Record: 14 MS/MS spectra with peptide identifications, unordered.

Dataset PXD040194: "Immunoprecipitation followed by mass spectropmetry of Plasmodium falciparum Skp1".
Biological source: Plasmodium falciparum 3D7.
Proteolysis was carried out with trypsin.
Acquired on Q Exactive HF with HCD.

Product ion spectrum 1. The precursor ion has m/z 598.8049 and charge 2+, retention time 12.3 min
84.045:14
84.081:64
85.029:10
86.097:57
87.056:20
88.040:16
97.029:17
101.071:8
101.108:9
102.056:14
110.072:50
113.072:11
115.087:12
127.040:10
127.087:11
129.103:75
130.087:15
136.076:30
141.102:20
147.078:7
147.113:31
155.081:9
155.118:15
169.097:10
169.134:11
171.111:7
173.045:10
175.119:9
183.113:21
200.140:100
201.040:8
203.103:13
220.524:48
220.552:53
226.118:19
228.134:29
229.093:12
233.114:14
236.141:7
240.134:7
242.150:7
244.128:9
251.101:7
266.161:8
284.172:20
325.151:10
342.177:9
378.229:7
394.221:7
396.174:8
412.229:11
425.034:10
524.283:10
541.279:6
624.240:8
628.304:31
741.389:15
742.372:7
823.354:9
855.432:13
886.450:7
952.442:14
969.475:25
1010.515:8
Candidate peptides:
1. NLNNLSEQHK, probability 0.99
Chemical formula: C49H81N17O18; Cleavages seen: 8 of 9; Observed mass: 1195.595 Da; Order not fixed by the main ion series: N1-L2
Peaks accounted for: 84.05 [imm(E-H2O)] | 84.08 [imm(K-NH3)] | 86.10 [imm(L/I)] | 87.06 [a1] | 101.07 [imm(Q)] | 101.11 [imm(K)] | 102.06 [imm(E)] | 110.07 [imm(H)] | 129.10 [y1-H2O] | 130.09 [y1-NH3] | 147.11 [y1] | 200.14 [a2] | 228.13 [b2] | 266.16 [y2-H2O] | 284.17 [y2] | 325.15 [b3-NH3] | 342.18 [b3] | 394.22 [y3-H2O] | 412.23 [y3] | 541.28 [y4] | 628.30 [y5] | 741.39 [y6] | 855.43 [y7] | 952.44 [y8-NH3] | 969.48 [y8]

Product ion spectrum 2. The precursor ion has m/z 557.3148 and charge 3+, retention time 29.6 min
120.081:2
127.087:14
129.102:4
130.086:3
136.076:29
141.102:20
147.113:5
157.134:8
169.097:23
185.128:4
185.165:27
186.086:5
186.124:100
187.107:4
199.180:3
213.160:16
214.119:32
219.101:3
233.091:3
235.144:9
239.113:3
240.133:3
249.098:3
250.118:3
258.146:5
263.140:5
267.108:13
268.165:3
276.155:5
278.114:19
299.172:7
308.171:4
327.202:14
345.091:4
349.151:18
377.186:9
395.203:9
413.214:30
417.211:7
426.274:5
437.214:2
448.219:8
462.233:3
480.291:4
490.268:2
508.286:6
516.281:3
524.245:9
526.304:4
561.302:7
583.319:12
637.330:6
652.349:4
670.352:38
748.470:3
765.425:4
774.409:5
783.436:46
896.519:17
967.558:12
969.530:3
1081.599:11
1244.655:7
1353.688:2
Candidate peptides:
1. NVIVYNAIISGIHEK, probability 0.99
Chemical formula: C76H124N20O22; Cleavages seen: 12 of 14; Observed mass: 1668.923 Da; Order not fixed by the main ion series: N1-V2, G11-I12
Peaks accounted for: 129.10 [y1-H2O] | 130.09 [y1-NH3] | 136.08 [imm(Y)] | 147.11 [y1] | 157.13 [AI-CO internal] | 185.13 [AI internal] | 185.17 [VI-CO internal] | 186.09 [NA internal] | 186.12 [a2] | 213.16 [VI internal] | 214.12 [b2] | 235.14 [VY-CO internal] | 239.11 [HE-CO internal] | 249.10 [HE-H2O internal] | 250.12 [YN-CO internal] | 258.15 [y2-H2O] | 263.14 [VY internal] | 267.11 [HE internal] | 276.16 [y2] | 278.11 [YN internal] | 299.17 [NAI internal] | 308.17 [GIH internal] | 327.20 [b3] | 349.15 [YNA internal] | 395.20 [y3-H2O] | 413.21 [y3] | 426.27 [b4] | 437.21 [GIHE internal] | 448.22 [VYNA internal] | 462.23 [YNAI internal] | 490.27 [IVYN internal] | 508.29 [y4-H2O] | 583.32 [y5] | 670.35 [y6] | 765.43 [y7-H2O] | 774.41 [b7] | 783.44 [y7] | 896.52 [y8] | 967.56 [y9] | 1081.60 [y10] | 1244.66 [y11]

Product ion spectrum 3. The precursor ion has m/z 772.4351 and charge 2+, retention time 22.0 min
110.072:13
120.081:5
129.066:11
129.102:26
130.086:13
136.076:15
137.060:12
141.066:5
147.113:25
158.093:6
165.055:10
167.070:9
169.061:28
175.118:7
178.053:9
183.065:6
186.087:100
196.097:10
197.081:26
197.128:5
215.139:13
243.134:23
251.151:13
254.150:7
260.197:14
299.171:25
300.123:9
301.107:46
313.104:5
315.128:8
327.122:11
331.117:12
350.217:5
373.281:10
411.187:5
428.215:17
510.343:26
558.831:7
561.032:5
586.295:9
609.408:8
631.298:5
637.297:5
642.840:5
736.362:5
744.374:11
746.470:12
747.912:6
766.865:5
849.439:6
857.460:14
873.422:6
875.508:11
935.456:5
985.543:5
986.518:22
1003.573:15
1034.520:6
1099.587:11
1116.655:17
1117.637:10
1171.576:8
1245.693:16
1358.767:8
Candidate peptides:
1. GQIEIQEHVHLIK, probability 0.99
Chemical formula: C69H114N20O20; Cleavages seen: 11 of 12; Observed mass: 1542.856 Da; Order not fixed by the main ion series: G1-Q2
Peaks accounted for: 110.07 [imm(H)] | 129.10 [y1-H2O] | 130.09 [y1-NH3] | 147.11 [y1] | 158.09 [a2] | 169.06 [b2-NH3] | 186.09 [b2] | 215.14 [IE-CO internal] | 243.13 [IE internal] | 251.15 [HL internal] | 260.20 [y2] | 299.17 [b3] | 350.22 [VHL internal] | 373.28 [y3] | 411.19 [b4-NH3] | 428.22 [b4] | 510.34 [y4] | 558.83 [y9^2] | 586.30 [b10^2] | 609.41 [y5] | 642.84 [b11^2] | 746.47 [y6] | 875.51 [y7] | 935.46 [b8] | 1003.57 [y8] | 1034.52 [b9] | 1116.66 [y9] | 1171.58 [b10] | 1245.69 [y10] | 1358.77 [y11]

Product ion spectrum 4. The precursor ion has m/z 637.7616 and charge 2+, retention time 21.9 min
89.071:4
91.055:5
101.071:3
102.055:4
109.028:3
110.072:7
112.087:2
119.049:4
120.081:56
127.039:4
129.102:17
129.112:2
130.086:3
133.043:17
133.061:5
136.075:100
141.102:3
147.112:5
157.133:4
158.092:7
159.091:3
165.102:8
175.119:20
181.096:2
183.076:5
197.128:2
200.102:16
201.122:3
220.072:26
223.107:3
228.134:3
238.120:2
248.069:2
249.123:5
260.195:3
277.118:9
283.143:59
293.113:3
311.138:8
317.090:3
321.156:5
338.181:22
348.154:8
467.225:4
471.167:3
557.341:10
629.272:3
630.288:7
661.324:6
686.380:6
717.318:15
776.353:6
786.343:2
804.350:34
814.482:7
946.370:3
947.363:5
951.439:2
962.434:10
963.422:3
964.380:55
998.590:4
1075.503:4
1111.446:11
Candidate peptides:
1. YFC[Carbamidomethyl]SSYEYR, probability 0.99
Chemical formula: C58H75N13O18S; Cleavages seen: 8 of 8; Observed mass: 1273.509 Da; Order not fixed by the main ion series: none
Peaks accounted for: 102.06 [imm(E)] | 112.09 [imm(R-NH3)] | 120.08 [imm(F)] | 129.11 [imm(R)] | 133.04 [imm(C(cam))] | 136.08 [imm(Y)] | 158.09 [y1-NH3] | 175.12 [y1] | 248.07 [C[Carbamidomethyl]S internal] | 283.14 [a2] | 293.11 [YE internal] | 311.14 [b2] | 321.16 [y2-NH3] | 338.18 [y2] | 467.23 [y3] | 471.17 [b3] | 630.29 [y4] | 717.32 [y5] | 786.34 [y6-H2O] | 804.35 [y6] | 946.37 [y7-H2O] | 964.38 [y7] | 1111.45 [y8]

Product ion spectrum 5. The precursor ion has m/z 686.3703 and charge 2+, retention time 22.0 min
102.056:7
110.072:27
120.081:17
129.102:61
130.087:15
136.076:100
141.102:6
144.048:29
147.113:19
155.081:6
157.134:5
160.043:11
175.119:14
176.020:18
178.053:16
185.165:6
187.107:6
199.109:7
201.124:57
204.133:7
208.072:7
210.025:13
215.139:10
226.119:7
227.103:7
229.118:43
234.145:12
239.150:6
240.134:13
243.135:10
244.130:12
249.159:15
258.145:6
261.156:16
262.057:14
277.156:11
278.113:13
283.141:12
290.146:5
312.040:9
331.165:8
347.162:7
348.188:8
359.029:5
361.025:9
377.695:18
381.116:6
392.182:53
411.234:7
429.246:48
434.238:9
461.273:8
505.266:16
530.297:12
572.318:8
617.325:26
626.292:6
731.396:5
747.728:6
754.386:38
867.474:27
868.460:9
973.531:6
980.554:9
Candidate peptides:
1. DIYIIHSTPAGGK, probability 0.99
Chemical formula: C62H98N16O19; Cleavages seen: 10 of 12; Observed mass: 1370.726 Da; Order not fixed by the main ion series: D1-I2, P9-A10
Peaks accounted for: 110.07 [imm(H)] | 129.10 [y1-H2O] | 130.09 [y1-NH3] | 136.08 [imm(Y)] | 147.11 [y1] | 187.11 [y2-NH3] | 199.11 [TP internal] | 201.12 [a2] | 204.13 [y2] | 226.12 [PAG internal] | 229.12 [b2] | 244.13 [y3-NH3] | 249.16 [IY-CO internal] | 261.16 [y3] | 277.16 [IY internal] | 283.14 [PAGG internal] | 377.70 [y8^2] | 392.18 [b3] | 429.25 [y5] | 434.24 [y9^2] | 505.27 [b4] | 530.30 [y6] | 572.32 [y11^2] | 617.33 [y7] | 754.39 [y8] | 867.47 [y9] | 980.55 [y10]

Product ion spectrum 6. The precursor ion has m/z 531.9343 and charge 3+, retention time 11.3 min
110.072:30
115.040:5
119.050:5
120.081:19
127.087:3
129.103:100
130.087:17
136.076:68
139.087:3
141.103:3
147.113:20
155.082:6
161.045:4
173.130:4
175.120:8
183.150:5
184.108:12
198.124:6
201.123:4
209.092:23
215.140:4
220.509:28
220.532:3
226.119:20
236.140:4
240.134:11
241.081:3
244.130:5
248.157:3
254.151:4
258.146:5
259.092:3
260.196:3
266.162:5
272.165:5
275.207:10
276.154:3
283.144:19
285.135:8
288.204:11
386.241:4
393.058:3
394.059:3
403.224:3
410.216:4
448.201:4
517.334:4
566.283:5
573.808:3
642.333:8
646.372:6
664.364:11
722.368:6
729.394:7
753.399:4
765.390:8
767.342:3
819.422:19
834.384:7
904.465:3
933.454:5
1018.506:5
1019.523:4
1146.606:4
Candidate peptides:
1. YFHKNEEEIEKK, probability 0.99
Chemical formula: C72H108N18O23; Cleavages seen: 8 of 11; Observed mass: 1592.781 Da; Order not fixed by the main ion series: Y1-F2, I9-E10
Peaks accounted for: 110.07 [imm(H)] | 120.08 [imm(F)] | 129.10 [y1-H2O] | 130.09 [y1-NH3] | 136.08 [imm(Y)] | 147.11 [y1] | 275.21 [y2] | 283.14 [a2] | 386.24 [y3-H2O] | 448.20 [b3] | 517.33 [y4] | 573.81 [y9^2] | 642.33 [y10^2] | 646.37 [y5] | 904.47 [y7] | 1018.51 [y8] | 1146.61 [y9]

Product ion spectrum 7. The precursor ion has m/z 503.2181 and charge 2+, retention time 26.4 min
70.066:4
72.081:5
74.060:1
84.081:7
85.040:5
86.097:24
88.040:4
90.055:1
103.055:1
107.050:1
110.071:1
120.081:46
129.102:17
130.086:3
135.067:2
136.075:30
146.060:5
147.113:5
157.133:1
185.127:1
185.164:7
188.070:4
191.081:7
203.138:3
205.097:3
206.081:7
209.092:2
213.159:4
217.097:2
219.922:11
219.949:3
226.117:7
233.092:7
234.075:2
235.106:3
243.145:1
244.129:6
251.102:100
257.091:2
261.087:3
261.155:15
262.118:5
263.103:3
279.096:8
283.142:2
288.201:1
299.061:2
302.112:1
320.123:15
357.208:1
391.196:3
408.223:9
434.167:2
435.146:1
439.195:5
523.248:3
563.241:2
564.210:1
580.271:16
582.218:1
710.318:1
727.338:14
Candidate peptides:
1. DYFGDFNK, probability 0.99
Chemical formula: C47H60N10O15; Cleavages seen: 6 of 7; Observed mass: 1004.422 Da; Order not fixed by the main ion series: D1-Y2
Peaks accounted for: 84.08 [imm(K-NH3)] | 88.04 [a1] | 120.08 [imm(F)] | 129.10 [y1-H2O] | 130.09 [y1-NH3] | 136.08 [imm(Y)] | 147.11 [y1] | 205.10 [FG internal] | 235.11 [DF-CO internal] | 243.15 [y2-H2O] | 244.13 [y2-NH3] | 251.10 [a2] | 261.09 [b2-H2O] | 261.16 [y2] | 262.12 [FN internal] | 263.10 [DF internal] | 279.10 [b2] | 320.12 [FGD internal] | 391.20 [y3-NH3] | 408.22 [y3] | 434.17 [GDFN internal] | 523.25 [y4] | 563.24 [y5-NH3] | 580.27 [y5] | 710.32 [y6-NH3] | 727.34 [y6]

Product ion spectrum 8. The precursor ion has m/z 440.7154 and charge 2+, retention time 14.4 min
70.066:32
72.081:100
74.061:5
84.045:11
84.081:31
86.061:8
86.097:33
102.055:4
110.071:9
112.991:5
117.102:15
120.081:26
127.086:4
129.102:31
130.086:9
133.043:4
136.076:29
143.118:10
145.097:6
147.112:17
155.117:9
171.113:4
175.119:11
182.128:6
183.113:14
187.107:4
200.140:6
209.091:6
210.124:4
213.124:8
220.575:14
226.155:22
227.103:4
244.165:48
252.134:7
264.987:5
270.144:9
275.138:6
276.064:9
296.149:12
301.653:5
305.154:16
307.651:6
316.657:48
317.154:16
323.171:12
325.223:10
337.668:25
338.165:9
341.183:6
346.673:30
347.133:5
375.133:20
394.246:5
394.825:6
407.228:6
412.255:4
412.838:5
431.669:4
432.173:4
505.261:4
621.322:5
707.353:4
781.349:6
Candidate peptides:
1. VC[Carbamidomethyl]DVYPK, probability 0.99
Chemical formula: C39H61N9O12S; Cleavages seen: 6 of 6; Observed mass: 879.416 Da; Order not fixed by the main ion series: none
Peaks accounted for: 70.07 [imm(P)] | 72.08 [imm(V)] | 84.08 [imm(K-NH3)] | 129.10 [y1-H2O] | 130.09 [y1-NH3] | 133.04 [imm(C(cam))] | 136.08 [imm(Y)] | 147.11 [y1] | 226.16 [y2-H2O] | 244.17 [y2] | 347.13 [a3] | 375.13 [b3] | 407.23 [y3] | 621.32 [y5] | 781.35 [y6]

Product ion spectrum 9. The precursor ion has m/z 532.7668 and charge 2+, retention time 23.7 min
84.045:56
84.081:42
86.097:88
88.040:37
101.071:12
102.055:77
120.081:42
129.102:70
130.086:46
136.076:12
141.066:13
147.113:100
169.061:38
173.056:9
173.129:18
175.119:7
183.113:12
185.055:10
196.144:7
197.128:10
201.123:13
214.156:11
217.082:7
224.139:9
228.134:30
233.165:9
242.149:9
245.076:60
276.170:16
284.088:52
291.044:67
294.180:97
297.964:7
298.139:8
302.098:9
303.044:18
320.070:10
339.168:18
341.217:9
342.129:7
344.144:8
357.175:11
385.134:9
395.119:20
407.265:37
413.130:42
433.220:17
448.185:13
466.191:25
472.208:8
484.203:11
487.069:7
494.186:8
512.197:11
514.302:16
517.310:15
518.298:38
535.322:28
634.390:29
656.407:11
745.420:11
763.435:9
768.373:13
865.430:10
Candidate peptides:
1. EGDEVQIFK, probability 0.99
Chemical formula: C47H73N11O17; Cleavages seen: 6 of 8; Observed mass: 1063.519 Da; Order not fixed by the main ion series: E1-D3
Peaks accounted for: 84.05 [imm(E-H2O)] | 84.08 [imm(K-NH3)] | 86.10 [imm(L/I)] | 88.04 [imm(D)] | 101.07 [imm(Q)] | 102.06 [a1] | 120.08 [imm(F)] | 129.10 [y1-H2O] | 130.09 [y1-NH3] | 147.11 [y1] | 169.06 [b2-H2O] | 173.06 [GD internal] | 214.16 [QI-CO internal] | 217.08 [DE-CO internal] | 228.13 [VQ internal] | 242.15 [QI internal] | 245.08 [DE internal] | 276.17 [y2-H2O] | 284.09 [b3-H2O] | 294.18 [y2] | 302.10 [b3] | 339.17 [EVQ-H2O internal] | 341.22 [VQI internal] | 344.14 [DEV internal] | 357.18 [EVQ internal] | 407.27 [y3] | 413.13 [b4-H2O] | 512.20 [b5-H2O] | 517.31 [y4-H2O] | 518.30 [y4-NH3] | 535.32 [y4] | 634.39 [y5] | 745.42 [y6-H2O] | 763.44 [y6]

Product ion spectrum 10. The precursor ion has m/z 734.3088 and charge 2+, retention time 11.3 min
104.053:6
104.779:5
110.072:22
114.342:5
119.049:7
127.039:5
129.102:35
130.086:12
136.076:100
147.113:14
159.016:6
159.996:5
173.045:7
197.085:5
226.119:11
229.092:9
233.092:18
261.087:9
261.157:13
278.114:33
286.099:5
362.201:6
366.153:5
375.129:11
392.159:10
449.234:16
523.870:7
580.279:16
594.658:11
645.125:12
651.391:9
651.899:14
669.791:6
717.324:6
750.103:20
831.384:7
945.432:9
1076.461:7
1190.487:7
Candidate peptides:
1. YNNMNNHMSTNK, probability 0.99
Chemical formula: C58H90N20O21S2; Cleavages seen: 10 of 11; Observed mass: 1466.603 Da; Order not fixed by the main ion series: Y1-N2
Peaks accounted for: 104.05 [imm(M)] | 110.07 [imm(H)] | 129.10 [y1-H2O] | 130.09 [y1-NH3] | 136.08 [imm(Y)] | 147.11 [y1] | 229.09 [NN internal] | 261.09 [b2-NH3] | 261.16 [y2] | 278.11 [b2] | 362.20 [y3] | 366.15 [NNH internal] | 375.13 [b3-NH3] | 392.16 [b3] | 449.23 [y4] | 580.28 [y5] | 717.32 [y6] | 831.38 [y7] | 945.43 [y8] | 1076.46 [y9] | 1190.49 [y10]

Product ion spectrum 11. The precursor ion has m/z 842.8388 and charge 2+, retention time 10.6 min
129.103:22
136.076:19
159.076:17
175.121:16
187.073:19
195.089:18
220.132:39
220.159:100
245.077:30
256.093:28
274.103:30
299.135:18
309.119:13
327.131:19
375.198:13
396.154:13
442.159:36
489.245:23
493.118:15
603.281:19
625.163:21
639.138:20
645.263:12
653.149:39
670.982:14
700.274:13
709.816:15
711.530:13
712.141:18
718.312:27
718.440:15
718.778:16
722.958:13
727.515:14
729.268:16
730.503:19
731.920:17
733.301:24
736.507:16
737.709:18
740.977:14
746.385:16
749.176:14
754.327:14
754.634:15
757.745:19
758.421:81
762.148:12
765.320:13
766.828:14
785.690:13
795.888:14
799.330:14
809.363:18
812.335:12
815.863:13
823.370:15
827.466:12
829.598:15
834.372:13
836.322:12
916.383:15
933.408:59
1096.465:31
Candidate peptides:
1. EGSADEYSQDNNNNK, probability 0.99
Chemical formula: C65H97N21O32; Cleavages seen: 8 of 14; Observed mass: 1683.663 Da; Order not fixed by the main ion series: E1-G2, A4-E6, S8-Q9, N13-K15
Peaks accounted for: 129.10 [y1-H2O] | 136.08 [imm(Y)] | 159.08 [a2] | 187.07 [b2] | 256.09 [b3-H2O] | 274.10 [b3] | 327.13 [b4-H2O] | 375.20 [y3] | 442.16 [b5-H2O] | 489.25 [y4] | 603.28 [y5] | 718.31 [y6] | 916.38 [y8-NH3] | 933.41 [y8] | 1096.47 [y9]

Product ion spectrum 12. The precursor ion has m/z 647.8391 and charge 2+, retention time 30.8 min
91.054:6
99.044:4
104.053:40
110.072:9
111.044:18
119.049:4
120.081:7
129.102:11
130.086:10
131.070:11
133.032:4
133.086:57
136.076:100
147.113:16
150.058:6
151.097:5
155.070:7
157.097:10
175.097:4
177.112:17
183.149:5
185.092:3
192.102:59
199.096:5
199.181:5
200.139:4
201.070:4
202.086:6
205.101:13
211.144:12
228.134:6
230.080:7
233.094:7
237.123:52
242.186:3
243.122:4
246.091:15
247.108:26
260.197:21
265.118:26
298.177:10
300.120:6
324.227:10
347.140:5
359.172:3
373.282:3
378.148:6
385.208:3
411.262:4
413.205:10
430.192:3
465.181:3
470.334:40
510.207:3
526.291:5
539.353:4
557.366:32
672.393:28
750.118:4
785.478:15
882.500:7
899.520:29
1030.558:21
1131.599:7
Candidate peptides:
1. YTMNLDSPLLK, probability 0.99
Chemical formula: C58H95N13O18S; Cleavages seen: 10 of 10; Observed mass: 1293.664 Da; Order not fixed by the main ion series: none
Peaks accounted for: 104.05 [imm(M)] | 129.10 [y1-H2O] | 130.09 [y1-NH3] | 136.08 [imm(Y)] | 147.11 [y1] | 157.10 [SP-CO internal] | 183.15 [PL-CO internal] | 185.09 [SP internal] | 200.14 [NL-CO internal] | 205.10 [TM-CO internal] | 211.14 [PL internal] | 228.13 [NL internal] | 233.09 [TM internal] | 237.12 [a2] | 242.19 [y2-H2O] | 246.09 [MN internal] | 247.11 [b2-H2O] | 260.20 [y2] | 265.12 [b2] | 298.18 [SPL internal] | 300.12 [DSP internal] | 324.23 [PLL internal] | 347.14 [TMN internal] | 359.17 [MNL internal] | 373.28 [y3] | 378.15 [b3-H2O] | 411.26 [SPLL internal] | 413.21 [LDSP internal] | 430.19 [NLDS internal] | 470.33 [y4] | 539.35 [y5-H2O] | 557.37 [y5] | 672.39 [y6] | 785.48 [y7] | 882.50 [y8-NH3] | 899.52 [y8] | 1030.56 [y9] | 1131.60 [y10]

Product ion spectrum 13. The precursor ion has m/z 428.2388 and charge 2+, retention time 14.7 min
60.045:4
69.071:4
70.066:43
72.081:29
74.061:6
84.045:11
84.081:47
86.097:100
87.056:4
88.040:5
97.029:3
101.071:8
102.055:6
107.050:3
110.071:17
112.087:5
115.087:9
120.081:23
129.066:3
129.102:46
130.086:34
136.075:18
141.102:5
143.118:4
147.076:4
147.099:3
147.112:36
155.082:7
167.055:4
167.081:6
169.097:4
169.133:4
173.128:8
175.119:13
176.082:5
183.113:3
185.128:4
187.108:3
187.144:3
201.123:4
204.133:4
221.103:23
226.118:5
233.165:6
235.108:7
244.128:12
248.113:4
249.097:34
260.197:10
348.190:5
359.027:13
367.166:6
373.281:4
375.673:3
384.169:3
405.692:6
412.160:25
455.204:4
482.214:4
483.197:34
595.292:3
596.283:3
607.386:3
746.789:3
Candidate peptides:
1. [Gln->pyro-Glu]-QHYALIK, probability 0.98
Chemical formula: C41H62N10O10; Cleavages seen: 5 of 6; Observed mass: 854.463 Da; Order not fixed by the main ion series: Q1-H2
Peaks accounted for: 84.05 [a1] | 84.08 [imm(K-NH3)] | 86.10 [imm(L/I)] | 101.07 [imm(Q)] | 110.07 [imm(H)] | 129.10 [y1-H2O] | 130.09 [y1-NH3] | 136.08 [imm(Y)] | 147.11 [y1] | 185.13 [AL internal] | 221.10 [a2] | 235.11 [YA internal] | 249.10 [b2] | 260.20 [y2] | 348.19 [YAL internal] | 373.28 [y3] | 384.17 [a3] | 412.16 [b3] | 455.20 [a4] | 483.20 [b4] | 596.28 [b5] | 607.39 [y5]

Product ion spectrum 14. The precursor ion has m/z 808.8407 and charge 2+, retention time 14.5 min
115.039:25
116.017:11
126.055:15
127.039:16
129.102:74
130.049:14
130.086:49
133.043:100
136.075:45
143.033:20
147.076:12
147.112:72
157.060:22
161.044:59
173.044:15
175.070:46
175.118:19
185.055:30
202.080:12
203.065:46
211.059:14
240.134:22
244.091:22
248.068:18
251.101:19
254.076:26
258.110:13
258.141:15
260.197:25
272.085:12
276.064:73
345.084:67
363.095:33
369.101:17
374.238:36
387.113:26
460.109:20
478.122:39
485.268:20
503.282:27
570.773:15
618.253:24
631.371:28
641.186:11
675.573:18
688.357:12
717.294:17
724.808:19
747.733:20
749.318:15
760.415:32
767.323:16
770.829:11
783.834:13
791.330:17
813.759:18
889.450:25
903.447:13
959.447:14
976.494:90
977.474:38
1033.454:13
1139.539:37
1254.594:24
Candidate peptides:
1. DSC[Carbamidomethyl]DYSEEKENIK, probability 0.99
Chemical formula: C65H101N17O29S; Cleavages seen: 11 of 12; Observed mass: 1615.667 Da; Order not fixed by the main ion series: D1-S2
Peaks accounted for: 129.10 [y1-H2O] | 130.09 [y1-NH3] | 133.04 [imm(C(cam))] | 136.08 [imm(Y)] | 147.11 [y1] | 175.07 [a2] | 185.06 [b2-H2O] | 203.07 [b2] | 240.13 [EK-H2O internal] | 244.09 [EN internal] | 248.07 [SC[Carbamidomethyl] internal] | 251.10 [YS internal] | 258.14 [EK internal] | 260.20 [y2] | 276.06 [C[Carbamidomethyl]D internal] | 345.08 [b3-H2O] | 363.10 [b3] | 374.24 [y3] | 460.11 [b4-H2O] | 478.12 [b4] | 485.27 [y4-H2O] | 503.28 [y4] | 631.37 [y5] | 641.19 [b5] | 760.42 [y6] | 889.45 [y7] | 976.49 [y8] | 1139.54 [y9] | 1254.59 [y10]